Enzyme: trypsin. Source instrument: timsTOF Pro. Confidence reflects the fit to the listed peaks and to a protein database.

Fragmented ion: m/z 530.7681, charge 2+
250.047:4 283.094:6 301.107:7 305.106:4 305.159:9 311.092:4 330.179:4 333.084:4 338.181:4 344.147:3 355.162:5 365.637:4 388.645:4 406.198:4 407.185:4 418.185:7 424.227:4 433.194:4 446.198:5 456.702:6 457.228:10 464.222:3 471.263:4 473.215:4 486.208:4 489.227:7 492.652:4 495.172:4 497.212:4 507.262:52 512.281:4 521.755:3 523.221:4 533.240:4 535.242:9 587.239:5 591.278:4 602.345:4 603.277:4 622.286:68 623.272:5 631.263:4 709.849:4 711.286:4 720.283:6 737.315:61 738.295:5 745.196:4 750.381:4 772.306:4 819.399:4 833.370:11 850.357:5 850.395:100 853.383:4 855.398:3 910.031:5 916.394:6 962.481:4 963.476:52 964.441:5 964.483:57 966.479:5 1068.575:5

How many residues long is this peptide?
Residues: 9.

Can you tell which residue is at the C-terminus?
Arginine, written R.

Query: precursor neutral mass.
Multiplying (m/z − 1.00728) by 2 gives a neutral mass of 1059.522 Da.

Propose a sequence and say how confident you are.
{"PLLDDGQFR": "confident"}

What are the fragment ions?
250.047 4 unassigned
283.094 6 unassigned
301.107 7 unassigned
305.106 4 unassigned
305.159 9 y_2-NH3
311.092 4 unassigned
330.179 4 unassigned
333.084 4 unassigned
338.181 4 unassigned
344.147 3 unassigned
355.162 5 unassigned
365.637 4 unassigned
388.645 4 unassigned
406.198 4 unassigned
407.185 4 unassigned
418.185 7 unassigned
424.227 4 unassigned
433.194 4 unassigned
446.198 5 unassigned
456.702 6 unassigned
457.228 10 unassigned
464.222 3 unassigned
471.263 4 unassigned
473.215 4 unassigned
486.208 4 unassigned
489.227 7 unassigned
492.652 4 unassigned
495.172 4 unassigned
497.212 4 unassigned
507.262 52 y_4
512.281 4 unassigned
521.755 3 unassigned
523.221 4 unassigned
533.240 4 unassigned
535.242 9 unassigned
587.239 5 unassigned
591.278 4 unassigned
602.345 4 unassigned
603.277 4 unassigned
622.286 68 y_5
623.272 5 unassigned
631.263 4 unassigned
709.849 4 unassigned
711.286 4 unassigned
720.283 6 y_6-NH3
737.315 61 y_6
738.295 5 unassigned
745.196 4 unassigned
750.381 4 unassigned
772.306 4 unassigned
819.399 4 unassigned
833.370 11 y_7-NH3
850.357 5 unassigned
850.395 100 y_7
853.383 4 unassigned
855.398 3 unassigned
910.031 5 unassigned
916.394 6 unassigned
962.481 4 unassigned
963.476 52 y_8
964.441 5 unassigned
964.483 57 y_8 13C
966.479 5 unassigned
1068.575 5 unassigned

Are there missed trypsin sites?
None present.

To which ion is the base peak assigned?
The peak at m/z 850.395 is the ion y_7, which here means the last 7 residues (LDDGQFR), charge 1+.

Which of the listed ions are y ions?
y4, y5, y6, y7 and y8.

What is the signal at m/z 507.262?
The signal at m/z 507.262 is annotated y_4: the last 4 residues (GQFR), charge 1+.